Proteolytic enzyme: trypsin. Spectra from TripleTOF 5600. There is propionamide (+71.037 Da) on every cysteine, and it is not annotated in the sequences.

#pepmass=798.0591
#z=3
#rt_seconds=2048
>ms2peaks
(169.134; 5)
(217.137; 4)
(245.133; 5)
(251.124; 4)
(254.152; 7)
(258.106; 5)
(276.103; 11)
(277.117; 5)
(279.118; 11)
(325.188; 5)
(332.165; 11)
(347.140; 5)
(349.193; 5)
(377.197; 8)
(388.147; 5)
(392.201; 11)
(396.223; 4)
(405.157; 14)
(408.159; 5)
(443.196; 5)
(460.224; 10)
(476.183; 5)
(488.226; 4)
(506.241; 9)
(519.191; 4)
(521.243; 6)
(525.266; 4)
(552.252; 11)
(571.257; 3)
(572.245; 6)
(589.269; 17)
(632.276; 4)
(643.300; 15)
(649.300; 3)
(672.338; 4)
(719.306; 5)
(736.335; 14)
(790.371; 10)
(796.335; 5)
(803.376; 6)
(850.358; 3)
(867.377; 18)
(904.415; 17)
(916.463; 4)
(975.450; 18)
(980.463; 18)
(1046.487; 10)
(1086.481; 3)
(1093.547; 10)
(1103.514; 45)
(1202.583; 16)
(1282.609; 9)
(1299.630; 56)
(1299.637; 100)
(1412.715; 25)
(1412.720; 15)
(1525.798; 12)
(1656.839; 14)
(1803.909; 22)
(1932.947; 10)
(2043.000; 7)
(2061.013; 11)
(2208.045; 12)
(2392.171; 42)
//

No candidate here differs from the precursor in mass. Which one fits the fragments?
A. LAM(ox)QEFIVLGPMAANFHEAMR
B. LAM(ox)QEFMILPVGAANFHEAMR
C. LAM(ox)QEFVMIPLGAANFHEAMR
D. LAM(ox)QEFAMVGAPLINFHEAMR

Answer: B
A count of matched b and y ions gives 17 for A, 25 for B, 19 for C and 14 for D.

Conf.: 99%
Explained peaks: {"internal MI-CO": 217.137, "internal MI": 245.133, "internal FM-CO": 251.124, "internal PVG": 254.152, "internal M(ox)Q": 276.103, "internal EF": 277.117, "internal FM": 279.118, "internal PVGA": 325.188, "b3": 332.165, "internal AM(ox)Q": 347.140, "y3": 377.197, "internal FMI": 392.201, "b4-CH4SO": 396.223, "internal EFM": 408.159, "b4-NH3": 443.196, "b4": 460.224, "internal AM(ox)QE": 476.183, "y8++": 488.226, "y4": 506.241, "internal EFMI": 521.243, "b5-CH4SO": 525.266, "b5-H2O": 571.257, "b5-NH3": 572.245, "b5": 589.269, "y5": 643.300, "b6-CH4SO": 672.338, "b6-NH3": 719.306, "b6": 736.335, "y6": 790.371, "b7-CH4SO": 803.376, "b7-NH3": 850.358, "b7": 867.377, "y7": 904.415, "b8-CH4SO": 916.463, "y8": 975.450, "b8": 980.463, "y9": 1046.487, "y10-NH3": 1086.481, "b9": 1093.547, "y10": 1103.514, "y11": 1202.583, "y12-NH3": 1282.609, "y12": 1299.630, "y13": 1412.715, "y14": 1525.798, "y15": 1656.839, "y16": 1803.909, "y17": 1932.947, "y18-H2O": 2043.000, "y18": 2061.013, "y19": 2208.045, "parent": 2392.171}